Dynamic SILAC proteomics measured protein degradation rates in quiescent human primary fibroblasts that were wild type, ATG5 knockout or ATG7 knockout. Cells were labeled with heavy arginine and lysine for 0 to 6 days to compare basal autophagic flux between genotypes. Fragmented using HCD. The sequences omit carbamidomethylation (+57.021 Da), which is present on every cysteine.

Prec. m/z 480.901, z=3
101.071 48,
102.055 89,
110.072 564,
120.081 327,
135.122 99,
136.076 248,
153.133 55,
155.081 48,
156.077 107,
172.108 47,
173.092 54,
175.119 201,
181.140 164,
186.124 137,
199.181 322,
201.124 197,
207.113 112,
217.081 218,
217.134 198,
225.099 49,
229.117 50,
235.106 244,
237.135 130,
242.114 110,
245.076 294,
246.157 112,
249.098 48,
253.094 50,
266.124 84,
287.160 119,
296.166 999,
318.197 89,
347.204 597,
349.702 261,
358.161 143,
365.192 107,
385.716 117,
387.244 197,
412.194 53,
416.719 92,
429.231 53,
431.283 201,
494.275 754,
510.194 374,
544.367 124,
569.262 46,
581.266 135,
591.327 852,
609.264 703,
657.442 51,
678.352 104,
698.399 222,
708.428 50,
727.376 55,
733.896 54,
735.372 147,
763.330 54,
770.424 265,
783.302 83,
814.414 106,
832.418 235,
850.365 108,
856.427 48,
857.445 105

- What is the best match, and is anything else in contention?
  N(+0.98)EQHVPGSPFTAR
Posterior probability: 98%

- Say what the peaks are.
  101.071: imm Q | 102.055: imm E | 110.072: imm H | 120.081: imm F | 155.081: int(PG) | 173.092: int(TA) | 175.119: y1 | 217.081: a2 | 237.135: int(HV) | 242.114: int(PGS) | 245.076: b2 | 246.157: y2 | 266.124: int(QH) | 287.160: y5-H2O²⁺ | 296.166: y5²⁺ | 347.204: y3 | 365.192: int(QHV) | 416.719: y8²⁺ | 494.275: y4 | 510.194: b4 | 581.266: a5 | 591.327: y5 | 609.264: b5 | 678.352: y6 | 735.372: y7 | 763.330: b7 | 814.414: y8-H2O | 832.418: y8 | 850.365: b8

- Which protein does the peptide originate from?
  Filamin-A (FLNA, P21333), residues 1939 to 1951.